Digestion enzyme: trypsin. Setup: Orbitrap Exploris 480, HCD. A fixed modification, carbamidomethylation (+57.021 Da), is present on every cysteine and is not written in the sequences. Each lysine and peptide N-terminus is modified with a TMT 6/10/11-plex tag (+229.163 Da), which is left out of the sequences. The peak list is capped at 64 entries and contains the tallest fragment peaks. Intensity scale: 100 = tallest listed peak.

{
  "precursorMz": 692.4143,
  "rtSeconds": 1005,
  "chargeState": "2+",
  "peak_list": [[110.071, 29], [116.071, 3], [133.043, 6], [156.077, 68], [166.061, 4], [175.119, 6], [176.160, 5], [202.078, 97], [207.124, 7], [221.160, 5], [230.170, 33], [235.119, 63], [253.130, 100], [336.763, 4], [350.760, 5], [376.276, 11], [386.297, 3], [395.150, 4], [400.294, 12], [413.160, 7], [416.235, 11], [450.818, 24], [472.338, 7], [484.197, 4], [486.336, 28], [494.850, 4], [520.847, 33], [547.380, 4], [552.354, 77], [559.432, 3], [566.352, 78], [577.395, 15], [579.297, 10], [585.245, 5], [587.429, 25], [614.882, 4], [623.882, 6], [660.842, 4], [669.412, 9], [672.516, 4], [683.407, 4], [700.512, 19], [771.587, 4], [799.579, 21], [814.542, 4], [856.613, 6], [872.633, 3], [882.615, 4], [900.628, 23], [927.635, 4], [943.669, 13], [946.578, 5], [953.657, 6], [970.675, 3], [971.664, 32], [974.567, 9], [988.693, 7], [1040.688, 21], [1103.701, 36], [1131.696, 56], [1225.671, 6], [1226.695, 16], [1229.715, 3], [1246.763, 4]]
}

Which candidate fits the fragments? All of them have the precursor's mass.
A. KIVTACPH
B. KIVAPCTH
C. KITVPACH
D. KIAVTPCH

Option A, KIVTACPH.

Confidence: 99%
Ions assigned: 156.077 y1 +H, 253.130 y2 +P, 413.160 y3 +C, 484.197 y4 +A, 585.245 y5 +T, 587.429 b1 +K, 700.512 b2 +I, 799.579 b3 +V, 900.628 b4 +T, 450.818 b4++, 971.664 b5 +A, 486.336 b5++, 1131.696 b6 +C, 566.352 b6++, 614.882 b7++ +P, 235.119 y2-H2O, 395.150 y3-H2O, 882.615 b4-H2O, 953.657 b5-H2O, 559.432 a1, 672.516 a2, 771.587 a3, 872.633 a4, 943.669 a5, 1103.701 a6, 683.407 p-H2O++, 110.071 imm. H, 133.043 imm. C(cam), 230.170 tag ion